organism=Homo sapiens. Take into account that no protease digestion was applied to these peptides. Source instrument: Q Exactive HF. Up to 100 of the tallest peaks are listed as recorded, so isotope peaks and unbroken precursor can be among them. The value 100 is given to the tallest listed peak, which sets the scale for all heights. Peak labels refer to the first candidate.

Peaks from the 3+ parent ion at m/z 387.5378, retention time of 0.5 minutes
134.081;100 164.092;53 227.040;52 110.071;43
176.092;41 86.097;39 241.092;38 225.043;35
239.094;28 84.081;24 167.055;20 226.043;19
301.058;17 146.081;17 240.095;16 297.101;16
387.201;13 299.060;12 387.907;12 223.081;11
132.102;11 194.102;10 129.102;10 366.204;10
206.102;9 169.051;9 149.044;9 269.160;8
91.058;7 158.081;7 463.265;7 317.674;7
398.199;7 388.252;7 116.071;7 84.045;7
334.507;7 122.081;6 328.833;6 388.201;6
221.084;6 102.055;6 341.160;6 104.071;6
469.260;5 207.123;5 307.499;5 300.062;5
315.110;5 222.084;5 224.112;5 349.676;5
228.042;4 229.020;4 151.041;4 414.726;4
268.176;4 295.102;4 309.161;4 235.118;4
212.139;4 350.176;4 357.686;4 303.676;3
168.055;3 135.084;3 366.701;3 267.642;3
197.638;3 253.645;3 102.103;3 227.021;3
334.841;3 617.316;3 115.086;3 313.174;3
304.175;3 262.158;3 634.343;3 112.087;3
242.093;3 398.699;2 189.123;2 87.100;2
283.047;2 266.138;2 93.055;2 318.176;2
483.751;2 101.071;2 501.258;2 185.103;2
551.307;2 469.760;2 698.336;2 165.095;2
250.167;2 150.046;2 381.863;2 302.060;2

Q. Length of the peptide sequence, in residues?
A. The peptide has 9 residues.

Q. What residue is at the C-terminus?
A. Leucine or isoleucine (L/I).

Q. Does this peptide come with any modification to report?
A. Yes, as follows: oxidation on M5.

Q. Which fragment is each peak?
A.
m/z 132.102: y1+ +I
m/z 269.160: y2+ +H
m/z 463.265: y4+ +PP
m/z 551.307: b4+
m/z 698.336: b5+ +M(ox)
m/z 349.676: b5++
m/z 398.199: b6++ +P
m/z 268.176: b2-NH3+
m/z 267.642: b4-NH3++
m/z 634.343: b5-CH4SO+
m/z 341.160: b5-NH3++
m/z 366.204: precursor-CH4SO+++
m/z 381.863: precursor-NH3+++
m/z 84.045: immonium E-H2O
m/z 84.081: immonium K-NH3
m/z 86.097: immonium L/I
m/z 102.055: immonium E
m/z 110.071: immonium H
m/z 112.087: immonium R-NH3
m/z 87.100: immonium L/I iso1
m/z 350.176: b5++ iso1
m/z 398.699: b6++ iso1

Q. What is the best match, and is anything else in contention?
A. KRHEM(ox)PPHI (very strong)

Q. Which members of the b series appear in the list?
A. b4, b5 and b6.

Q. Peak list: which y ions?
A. y1, y2 and y4.

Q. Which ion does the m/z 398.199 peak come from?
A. The peak at m/z 398.199 is assigned to b6++, which represents the first 6 residues (KRHEMP), charge 2+.